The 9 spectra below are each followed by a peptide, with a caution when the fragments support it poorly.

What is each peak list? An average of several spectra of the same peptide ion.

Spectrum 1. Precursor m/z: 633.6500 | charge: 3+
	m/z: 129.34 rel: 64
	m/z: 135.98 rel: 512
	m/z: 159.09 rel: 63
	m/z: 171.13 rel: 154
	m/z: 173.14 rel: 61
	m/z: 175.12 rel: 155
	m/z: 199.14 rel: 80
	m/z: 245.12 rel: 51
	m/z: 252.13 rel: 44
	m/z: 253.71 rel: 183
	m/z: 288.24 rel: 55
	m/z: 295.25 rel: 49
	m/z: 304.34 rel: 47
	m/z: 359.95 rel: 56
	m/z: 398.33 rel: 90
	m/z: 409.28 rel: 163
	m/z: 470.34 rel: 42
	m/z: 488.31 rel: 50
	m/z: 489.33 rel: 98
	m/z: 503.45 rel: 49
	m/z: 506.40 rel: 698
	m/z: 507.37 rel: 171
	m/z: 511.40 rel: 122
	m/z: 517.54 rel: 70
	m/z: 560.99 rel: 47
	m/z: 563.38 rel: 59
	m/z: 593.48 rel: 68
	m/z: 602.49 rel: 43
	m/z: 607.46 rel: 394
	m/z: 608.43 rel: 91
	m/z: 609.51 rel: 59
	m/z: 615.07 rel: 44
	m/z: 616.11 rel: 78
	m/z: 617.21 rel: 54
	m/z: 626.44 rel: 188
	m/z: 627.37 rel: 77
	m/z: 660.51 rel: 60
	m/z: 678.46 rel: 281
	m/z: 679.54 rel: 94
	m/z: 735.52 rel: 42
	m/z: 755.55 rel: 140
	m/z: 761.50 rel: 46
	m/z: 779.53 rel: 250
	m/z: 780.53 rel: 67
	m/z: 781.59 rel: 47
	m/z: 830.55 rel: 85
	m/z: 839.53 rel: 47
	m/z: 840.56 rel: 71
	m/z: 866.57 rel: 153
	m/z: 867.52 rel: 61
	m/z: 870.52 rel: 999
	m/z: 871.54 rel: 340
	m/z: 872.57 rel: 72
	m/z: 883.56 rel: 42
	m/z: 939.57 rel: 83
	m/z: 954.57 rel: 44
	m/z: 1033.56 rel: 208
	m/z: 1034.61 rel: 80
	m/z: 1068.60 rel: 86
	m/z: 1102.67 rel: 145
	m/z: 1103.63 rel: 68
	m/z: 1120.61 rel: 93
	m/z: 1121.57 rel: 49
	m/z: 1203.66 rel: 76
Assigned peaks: 175.12 -> y1, 409.28 -> y3, 506.40 -> y4, 253.71 -> y4(2+), 607.46 -> y5, 304.34 -> y5(2+), 678.46 -> y6, 779.53 -> y7, 866.57 -> y8, 398.33 -> b3, 511.40 -> b4, 626.44 -> b5, 755.55 -> b6, 870.52 -> b7, 1033.56 -> b8, 517.54 -> b8(2+), 1120.61 -> b9, 560.99 -> b9(2+), 295.25 -> y2-NH3, 488.31 -> y4-H2O, 489.33 -> y4-NH3, 660.51 -> y6-H2O, 761.50 -> y7-H2O, 1102.67 -> b9-H2O, 1203.66 -> b10-H2O, 602.49 -> b10-H2O(2+), 507.37 -> y4 M+1, 627.37 -> b5 M+1, 679.54 -> y6 M+1, 780.53 -> y7 M+1, 867.52 -> y8 M+1, 871.54 -> b7 M+1, 1034.61 -> b8 M+1, 1121.57 -> b9 M+1
Best match: RLQIDEDYSTATPPHR
Reliability: almost certain
Lower-ranked matches: none in contention
Molecular formula: C81H127N25O28; Share of listed intensity explained: 71%; Order not shown by the fragments: R1-Q3, P14-H15

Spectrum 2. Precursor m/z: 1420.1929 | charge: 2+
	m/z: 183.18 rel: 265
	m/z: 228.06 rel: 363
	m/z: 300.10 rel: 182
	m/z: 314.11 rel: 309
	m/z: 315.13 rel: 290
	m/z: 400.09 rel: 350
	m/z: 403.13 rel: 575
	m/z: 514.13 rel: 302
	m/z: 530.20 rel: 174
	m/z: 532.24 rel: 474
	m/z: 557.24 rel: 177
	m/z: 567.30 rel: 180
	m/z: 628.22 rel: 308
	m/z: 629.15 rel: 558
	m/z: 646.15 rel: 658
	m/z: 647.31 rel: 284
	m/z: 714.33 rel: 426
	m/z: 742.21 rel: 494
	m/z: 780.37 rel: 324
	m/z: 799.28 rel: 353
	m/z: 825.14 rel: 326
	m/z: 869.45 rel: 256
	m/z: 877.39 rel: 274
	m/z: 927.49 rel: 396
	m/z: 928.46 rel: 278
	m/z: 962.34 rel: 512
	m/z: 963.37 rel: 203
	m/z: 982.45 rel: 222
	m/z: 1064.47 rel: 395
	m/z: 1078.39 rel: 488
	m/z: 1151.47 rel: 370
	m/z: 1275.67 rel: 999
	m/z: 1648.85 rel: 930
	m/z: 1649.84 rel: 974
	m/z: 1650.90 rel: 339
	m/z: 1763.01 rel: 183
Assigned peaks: 780.37 -> y6, 927.49 -> y7, 1064.47 -> y8, 1151.47 -> y9, 1648.85 -> y14, 825.14 -> y14(2+), 403.13 -> b4, 532.24 -> b5, 646.15 -> b6, 1078.39 -> b10, 314.11 -> b3-H2O, 514.13 -> b5-H2O, 628.22 -> b6-H2O, 629.15 -> b6-NH3, 742.21 -> b7-NH3, 799.28 -> b8-NH3, 962.34 -> b9-NH3, 647.31 -> b6 M+1, 928.46 -> y7 M+1, 963.37 -> b9-NH3 M+1, 1649.84 -> y14 M+1
Best match: SDEAENIGYVIPTTVVSHFLNDYQK
Reliability: highly likely
Lower-ranked matches: none in contention
Molecular formula: C127H191N31O43; Share of listed intensity explained: 67%; Order not shown by the fragments: S1-A4, I7-V10, P12-V16, L20-K25

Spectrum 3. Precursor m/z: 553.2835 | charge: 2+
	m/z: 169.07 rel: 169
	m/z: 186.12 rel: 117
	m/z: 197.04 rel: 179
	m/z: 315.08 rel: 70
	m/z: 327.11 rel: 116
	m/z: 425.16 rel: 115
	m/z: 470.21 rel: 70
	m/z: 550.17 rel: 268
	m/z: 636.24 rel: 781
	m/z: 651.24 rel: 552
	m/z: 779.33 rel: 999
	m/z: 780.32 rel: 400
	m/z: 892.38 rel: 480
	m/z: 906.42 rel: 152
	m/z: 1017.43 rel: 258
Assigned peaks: 550.17 -> y6, 651.24 -> y7, 779.33 -> y9, 892.38 -> y10, 327.11 -> b3, 197.04 -> b2-NH3, 186.12 -> a2, 780.32 -> y9 M+1
Best match: VNLGATSSGSGR
Reliability: highly likely
Lower-ranked matches: none in contention
Molecular formula: C43H76N16O18; Share of listed intensity explained: 66%; Order not shown by the fragments: V1-N2, G4-A5, S7-R12

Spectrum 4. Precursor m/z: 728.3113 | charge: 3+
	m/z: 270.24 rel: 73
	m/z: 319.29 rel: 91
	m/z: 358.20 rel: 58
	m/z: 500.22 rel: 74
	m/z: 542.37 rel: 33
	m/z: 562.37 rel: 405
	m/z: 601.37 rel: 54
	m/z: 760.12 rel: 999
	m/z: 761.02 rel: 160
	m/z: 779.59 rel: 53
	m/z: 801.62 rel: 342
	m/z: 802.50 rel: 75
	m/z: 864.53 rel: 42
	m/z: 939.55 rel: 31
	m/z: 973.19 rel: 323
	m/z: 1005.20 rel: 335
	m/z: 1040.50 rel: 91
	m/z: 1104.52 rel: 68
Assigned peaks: 319.29 -> y3, 562.37 -> y5, 760.12 -> y14(2+), 1005.20 -> y18(2+), 358.20 -> y4-H2O, 500.22 -> b5-H2O
Best match: SSDLDM(ox)PSRADEADDWGATK
Reliability: about even
Lower-ranked matches: none in contention

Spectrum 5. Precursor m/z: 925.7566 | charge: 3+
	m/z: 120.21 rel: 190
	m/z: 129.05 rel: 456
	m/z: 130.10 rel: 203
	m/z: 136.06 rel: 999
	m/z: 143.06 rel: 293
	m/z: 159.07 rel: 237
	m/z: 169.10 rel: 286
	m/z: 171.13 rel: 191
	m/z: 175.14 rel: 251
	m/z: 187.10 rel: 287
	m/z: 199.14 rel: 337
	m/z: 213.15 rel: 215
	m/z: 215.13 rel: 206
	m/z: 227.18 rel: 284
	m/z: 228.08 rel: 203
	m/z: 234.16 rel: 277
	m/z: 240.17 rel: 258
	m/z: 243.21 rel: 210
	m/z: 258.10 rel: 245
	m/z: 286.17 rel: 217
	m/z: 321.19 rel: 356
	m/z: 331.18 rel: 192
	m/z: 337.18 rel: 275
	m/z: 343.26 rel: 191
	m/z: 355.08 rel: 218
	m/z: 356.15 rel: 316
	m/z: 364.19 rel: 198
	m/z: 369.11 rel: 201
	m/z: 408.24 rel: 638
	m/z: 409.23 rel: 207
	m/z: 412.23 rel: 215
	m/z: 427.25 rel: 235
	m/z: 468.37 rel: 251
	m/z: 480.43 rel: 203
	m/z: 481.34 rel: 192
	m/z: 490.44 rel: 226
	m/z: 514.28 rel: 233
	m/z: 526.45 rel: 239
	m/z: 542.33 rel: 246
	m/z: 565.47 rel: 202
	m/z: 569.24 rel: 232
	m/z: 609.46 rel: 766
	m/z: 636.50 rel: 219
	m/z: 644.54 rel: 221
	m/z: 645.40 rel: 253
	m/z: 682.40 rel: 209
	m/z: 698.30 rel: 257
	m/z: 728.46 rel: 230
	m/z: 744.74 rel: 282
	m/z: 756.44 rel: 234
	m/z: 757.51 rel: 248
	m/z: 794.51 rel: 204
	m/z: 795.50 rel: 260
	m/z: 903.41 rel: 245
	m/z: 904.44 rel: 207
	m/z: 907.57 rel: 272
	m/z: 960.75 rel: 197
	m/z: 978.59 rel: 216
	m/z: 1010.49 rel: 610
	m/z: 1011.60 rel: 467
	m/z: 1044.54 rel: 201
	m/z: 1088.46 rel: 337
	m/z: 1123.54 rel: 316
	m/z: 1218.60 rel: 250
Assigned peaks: 234.16 -> y2, 321.19 -> y3, 408.24 -> y4, 794.51 -> y7, 1010.49 -> y9, 1123.54 -> y10, 199.14 -> b4(2+), 756.44 -> b7, 903.41 -> b8, 1218.60 -> b11, 645.40 -> b12(2+), 129.05 -> y1-H2O, 636.50 -> b12-H2O(2+), 169.10 -> a2, 120.21 -> imm. F, 136.06 -> imm. Y, 409.23 -> y4 M+1, 1011.60 -> y9 M+1
Best match: VPSLEDDFGQ(deam)EAAEYLSEC(cam)LLSSSK
Reliability: highly likely
Lower-ranked matches: none in contention
Molecular formula: C119H183N27O47S; Share of listed intensity explained: 37%; Order not shown by the fragments: V1-L4, E5-D7, G9-E11, A13-Y15, S17-E18, C19-L21, S24-K25

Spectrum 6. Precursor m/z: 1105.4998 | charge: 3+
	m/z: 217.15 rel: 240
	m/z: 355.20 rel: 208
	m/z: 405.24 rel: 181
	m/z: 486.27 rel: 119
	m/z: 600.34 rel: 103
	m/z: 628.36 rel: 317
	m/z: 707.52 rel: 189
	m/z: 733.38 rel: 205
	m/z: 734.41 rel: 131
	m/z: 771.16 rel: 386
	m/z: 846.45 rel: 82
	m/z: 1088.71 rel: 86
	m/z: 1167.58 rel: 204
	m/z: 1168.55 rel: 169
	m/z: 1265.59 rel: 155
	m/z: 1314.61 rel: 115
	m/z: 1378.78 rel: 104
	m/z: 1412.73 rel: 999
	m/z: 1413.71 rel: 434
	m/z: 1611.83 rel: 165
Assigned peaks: 355.20 -> y3, 1167.58 -> y10, 1314.61 -> y11, 1611.83 -> y14, 771.16 -> b13(2+), 628.36 -> b6-NH3, 733.38 -> y18-H2O(3+) or y18-NH3(3+), 1168.55 -> y10 M+1
Best match: VGPYNNPQETYNYYSLPFC(cam)QPSENPAHK
Reliability: about even
Lower-ranked matches: none in contention

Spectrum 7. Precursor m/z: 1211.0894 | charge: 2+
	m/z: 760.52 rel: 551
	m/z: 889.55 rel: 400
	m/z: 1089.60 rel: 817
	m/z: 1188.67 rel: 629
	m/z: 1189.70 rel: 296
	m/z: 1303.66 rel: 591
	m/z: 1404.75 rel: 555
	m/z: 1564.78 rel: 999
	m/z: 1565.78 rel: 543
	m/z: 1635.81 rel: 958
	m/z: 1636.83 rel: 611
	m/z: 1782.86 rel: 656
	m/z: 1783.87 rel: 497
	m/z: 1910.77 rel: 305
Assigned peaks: 760.52 -> y7, 889.55 -> y8, 1089.60 -> y10, 1188.67 -> y11, 1303.66 -> y12, 1404.75 -> y13, 1564.78 -> y14, 1635.81 -> y15, 1782.86 -> y16, 1910.77 -> y17, 1189.70 -> y11 M+1, 1565.78 -> y14 M+1, 1636.83 -> y15 M+1, 1783.87 -> y16 M+1
Best match: VAVAAVQFAC(cam)TDVEAENVATAER
Reliability: highly likely
Lower-ranked matches: none in contention
Molecular formula: C102H165N29O37S; Share of listed intensity explained: 100%; Order not shown by the fragments: V1-V6, E14-A15, N17-R23

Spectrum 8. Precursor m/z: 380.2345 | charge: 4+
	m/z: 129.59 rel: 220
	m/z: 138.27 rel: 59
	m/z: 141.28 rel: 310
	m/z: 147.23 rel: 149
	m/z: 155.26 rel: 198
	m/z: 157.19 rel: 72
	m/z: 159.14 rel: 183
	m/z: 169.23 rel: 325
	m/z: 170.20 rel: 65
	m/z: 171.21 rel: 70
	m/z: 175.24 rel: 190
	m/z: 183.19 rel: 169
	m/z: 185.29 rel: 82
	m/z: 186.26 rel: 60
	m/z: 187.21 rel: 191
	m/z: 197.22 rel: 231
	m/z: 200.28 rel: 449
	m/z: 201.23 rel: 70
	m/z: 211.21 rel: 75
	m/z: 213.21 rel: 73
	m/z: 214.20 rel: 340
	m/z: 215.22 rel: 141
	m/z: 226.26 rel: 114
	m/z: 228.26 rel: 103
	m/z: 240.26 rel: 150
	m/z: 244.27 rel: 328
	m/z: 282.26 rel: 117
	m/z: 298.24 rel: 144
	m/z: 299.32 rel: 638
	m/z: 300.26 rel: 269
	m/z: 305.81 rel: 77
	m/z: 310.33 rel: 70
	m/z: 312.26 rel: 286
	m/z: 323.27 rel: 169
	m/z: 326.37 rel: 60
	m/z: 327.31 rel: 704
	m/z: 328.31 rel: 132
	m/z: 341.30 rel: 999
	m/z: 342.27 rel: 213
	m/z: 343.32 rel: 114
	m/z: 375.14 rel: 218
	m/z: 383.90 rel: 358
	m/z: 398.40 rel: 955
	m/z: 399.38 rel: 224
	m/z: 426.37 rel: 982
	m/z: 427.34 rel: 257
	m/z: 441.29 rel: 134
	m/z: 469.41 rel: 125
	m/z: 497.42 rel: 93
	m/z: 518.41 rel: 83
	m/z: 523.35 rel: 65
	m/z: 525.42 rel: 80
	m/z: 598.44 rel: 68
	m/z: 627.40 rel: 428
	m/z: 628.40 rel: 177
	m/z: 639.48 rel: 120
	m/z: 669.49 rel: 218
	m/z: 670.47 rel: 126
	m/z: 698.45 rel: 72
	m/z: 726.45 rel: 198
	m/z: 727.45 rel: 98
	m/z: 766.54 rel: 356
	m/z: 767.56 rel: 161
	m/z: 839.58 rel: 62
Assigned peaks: 147.23 -> y1, 244.27 -> y2, 341.30 -> y3, 171.21 -> y3(2+), 469.41 -> y4, 598.44 -> y5, 669.49 -> y6, 766.54 -> y7, 383.90 -> y7(2+), 214.20 -> b2, 327.31 -> b3, 426.37 -> b4, 639.48 -> b6, 226.26 -> y2-H2O, 323.27 -> y3-H2O, 197.22 -> b2-NH3, 310.33 -> b3-NH3, 299.32 -> a3, 398.40 -> a4 or y11(3+), 497.42 -> y9(2+) or a5, 525.42 -> b5 or b10(2+), 427.34 -> b4 M+1, 670.47 -> y6 M+1, 767.56 -> y7 M+1
Best match: RGLVVNLPAEKPPK
Reliability: almost certain
Lower-ranked matches: none in contention
Molecular formula: C69H120N20O18; Share of listed intensity explained: 55%; Order not shown by the fragments: R1-G2, V5-N6

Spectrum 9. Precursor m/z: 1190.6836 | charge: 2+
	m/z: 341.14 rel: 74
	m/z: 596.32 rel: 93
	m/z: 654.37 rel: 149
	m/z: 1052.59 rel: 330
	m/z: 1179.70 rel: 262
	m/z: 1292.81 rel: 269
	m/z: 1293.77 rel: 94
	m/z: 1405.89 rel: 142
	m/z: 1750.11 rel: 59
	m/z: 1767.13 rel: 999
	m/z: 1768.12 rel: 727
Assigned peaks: 654.37 -> y6, 1179.70 -> y11, 1292.81 -> y12, 1405.89 -> y13, 1767.13 -> y16, 1750.11 -> y16-NH3, 596.32 -> b6-H2O, 1293.77 -> y12 M+1, 1768.12 -> y16 M+1
Best match: TGQVEVPYTLLKPTAQPGLVLR
Reliability: about even
Lower-ranked matches: none in contention

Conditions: In terms of species, the sample is from Zea mays. Fragmented by HCD. Fragments were measured at unit resolution, so match them within 0.5 m/z.